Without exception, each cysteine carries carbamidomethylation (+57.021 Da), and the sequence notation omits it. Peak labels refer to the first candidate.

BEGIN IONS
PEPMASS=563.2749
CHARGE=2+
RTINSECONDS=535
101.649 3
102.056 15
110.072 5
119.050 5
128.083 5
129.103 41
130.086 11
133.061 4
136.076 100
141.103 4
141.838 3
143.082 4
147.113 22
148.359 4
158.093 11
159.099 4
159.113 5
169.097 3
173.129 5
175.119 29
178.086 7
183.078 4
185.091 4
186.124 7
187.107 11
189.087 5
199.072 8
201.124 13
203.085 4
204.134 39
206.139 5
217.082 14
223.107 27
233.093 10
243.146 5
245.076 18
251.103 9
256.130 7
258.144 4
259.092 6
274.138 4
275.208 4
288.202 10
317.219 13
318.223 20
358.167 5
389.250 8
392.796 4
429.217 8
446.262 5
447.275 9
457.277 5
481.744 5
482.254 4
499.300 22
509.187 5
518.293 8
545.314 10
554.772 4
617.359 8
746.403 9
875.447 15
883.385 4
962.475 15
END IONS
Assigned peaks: 102.056 -> imm E, 129.103 -> y1-H2O, 130.086 -> y1-NH3, 136.076 -> imm Y, 147.113 -> y1, 223.107 -> a2, 233.093 -> b2-H2O, 251.103 -> b2, 275.208 -> y2, 389.250 -> y3, 429.217 -> y7-H2O++, 481.744 -> y8++, 509.187 -> b4, 518.293 -> y4, 617.359 -> y5, 746.403 -> y6, 875.447 -> y7, 962.475 -> y8
Suggested sequence: YSEEVENKK, 99%
Mods: none
Calculated monoisotopic mass: 1124.5350 Da
Explained intensity: 46%
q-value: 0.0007
Neutral mass: 1124.535 Da

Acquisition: Proteins were subjected to digestion with trypsin. Spectra from Q Exactive HF, fragmentation method HCD.